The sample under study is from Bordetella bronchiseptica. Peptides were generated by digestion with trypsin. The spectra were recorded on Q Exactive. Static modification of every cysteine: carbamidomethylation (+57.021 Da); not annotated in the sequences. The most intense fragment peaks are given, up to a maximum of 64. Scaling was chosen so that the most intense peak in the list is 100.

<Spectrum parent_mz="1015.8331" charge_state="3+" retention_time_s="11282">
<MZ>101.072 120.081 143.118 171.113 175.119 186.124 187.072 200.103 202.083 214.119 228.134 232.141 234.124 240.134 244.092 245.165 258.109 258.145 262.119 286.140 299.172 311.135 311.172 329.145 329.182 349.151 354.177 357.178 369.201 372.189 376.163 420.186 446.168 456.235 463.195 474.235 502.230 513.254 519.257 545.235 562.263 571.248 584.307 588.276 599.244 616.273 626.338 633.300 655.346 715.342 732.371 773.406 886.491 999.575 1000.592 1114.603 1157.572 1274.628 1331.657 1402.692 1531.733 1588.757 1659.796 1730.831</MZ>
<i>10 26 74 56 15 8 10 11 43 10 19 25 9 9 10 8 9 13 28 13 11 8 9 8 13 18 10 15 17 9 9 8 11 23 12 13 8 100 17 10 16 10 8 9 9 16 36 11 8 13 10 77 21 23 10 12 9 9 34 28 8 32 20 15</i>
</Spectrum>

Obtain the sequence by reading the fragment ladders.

Neutral mass 3044.477 Da (precursor m/z 1015.8331, 3+).

y fragments, read from the C-terminus, starting with one water and one proton (19.018):
y1 175.119: +156.101 = R
y2 232.141: +57.022 = G
y3 369.201: +137.060 = H
y4 456.235: +87.034 = S
y5 513.254: +57.019 = G
y6 626.338: +113.084 = L/I
y7 773.406: +147.068 = F
y8 886.491: +113.085 = L/I
y9 999.575: +113.084 = L/I
y10 1114.603: +115.028 = D
y11 1274.628: +160.025 = C(+57.02)
y12 1331.657: +57.029 = G
y13 1402.692: +71.035 = A
y14 1531.733: +129.041 = E
y15 1588.757: +57.024 = G
y16 1659.796: +71.039 = A
y17 1730.831: +71.035 = A
Delta mass, final y ion to intact peptide (MH+): 1314.65 = a gap (residues unknown)

The b-ion series, read from the N-terminus, with a start of 1.007 (one proton):
b2 171.113: +170.106 = a gap (could be A + V, or G + L/I, in either order)
b3 258.145: +87.032 = S
b4 372.189: +114.044 = N
b5 519.257: +147.068 = F
b6 633.300: +114.043 = N
b7 732.371: +99.071 = V

The complement of y 1730.831 lies 583.29 from b 732.371: a gap (residues unknown)

From these steps alone: (170.106 Da)SNFNV(583.29 Da)AAGEAGCDLLFLGSHGR. L = Leu or Ile.

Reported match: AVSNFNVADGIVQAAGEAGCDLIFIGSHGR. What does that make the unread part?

- AV: calculated 170.106, observed 170.106
- ADGIVQ: calculated 583.297, observed 583.29
The peptide's calculated mass is 3044.477 Da.

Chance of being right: 0.99
Assignments:
m/z 101.072: imm. Q
m/z 120.081: imm. F
m/z 143.118: a2+
m/z 171.113: b2+
m/z 175.119: y1+
m/z 186.124: int(NV-CO)
m/z 187.072: int(AD)
m/z 200.103: int(QA)
m/z 202.083: int(SN)
m/z 214.119: int(NV)
m/z 228.134: int(VQ)
m/z 232.141: y2+
m/z 234.124: int(NF-CO)
m/z 240.134: b3-H2O+
m/z 244.092: int(ADG)
m/z 258.109: int(AGE)
m/z 258.145: b3+
m/z 262.119: int(NF)
m/z 286.140: int(VAD)
m/z 299.172: int(VQA)
m/z 329.145: int(AAGE)
m/z 349.151: int(SNF)
m/z 354.177: b4-H2O+
m/z 357.178: int(ADGI)
m/z 369.201: y3+
m/z 372.189: b4+
m/z 376.163: int(NFN)
m/z 446.168: int(GCDL)
m/z 456.235: y4+
m/z 463.195: int(SNFN)
m/z 502.230: b5-NH3+
m/z 513.254: y5+
m/z 519.257: b5+
m/z 616.273: b6-NH3+
m/z 626.338: y6+
m/z 633.300: b6+
m/z 715.342: b7-NH3+
m/z 732.371: b7+
m/z 773.406: y7+
m/z 886.491: y8+
m/z 999.575: y9+
m/z 1114.603: y10+
m/z 1157.572: y23++
m/z 1274.628: y11+
m/z 1331.657: y12+
m/z 1402.692: y13+
m/z 1531.733: y14+
m/z 1588.757: y15+
m/z 1659.796: y16+
m/z 1730.831: y17+